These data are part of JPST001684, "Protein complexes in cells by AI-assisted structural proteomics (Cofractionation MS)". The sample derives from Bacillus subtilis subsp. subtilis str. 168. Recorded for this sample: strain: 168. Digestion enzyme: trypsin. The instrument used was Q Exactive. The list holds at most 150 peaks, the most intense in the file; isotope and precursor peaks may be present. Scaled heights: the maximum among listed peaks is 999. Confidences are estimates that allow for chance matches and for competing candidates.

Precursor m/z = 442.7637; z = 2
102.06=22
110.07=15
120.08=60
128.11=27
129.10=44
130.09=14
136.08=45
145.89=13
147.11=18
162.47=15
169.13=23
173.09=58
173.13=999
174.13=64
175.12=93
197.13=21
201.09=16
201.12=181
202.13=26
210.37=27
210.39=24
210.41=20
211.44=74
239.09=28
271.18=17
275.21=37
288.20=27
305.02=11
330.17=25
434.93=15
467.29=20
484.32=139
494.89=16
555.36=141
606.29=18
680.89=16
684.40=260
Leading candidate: SLEAPVLR
ID confidence: 0.98
Mods: none
Formula: C39H69N11O12
Intensity explained: 80%
Source protein: Pyruvate dehydrogenase E1 component subunit beta (pdhB, P21882)
Residues: 284-291
Taxon: Bacillus subtilis
Measured neutral mass: 883.513 Da
Annotation:
a2 173.13
y6 684.40
b2 201.12
y5 555.36
y4 484.32
y1 175.12
a2 M+1 174.13
int EA-CO 173.09
y2 288.20
b2 M+1 202.13
b3 330.17
int PV-CO 169.13
imm(E) 102.06
int PV 197.13
y4-NH3 467.29
y2-NH3 271.18
int EA 201.09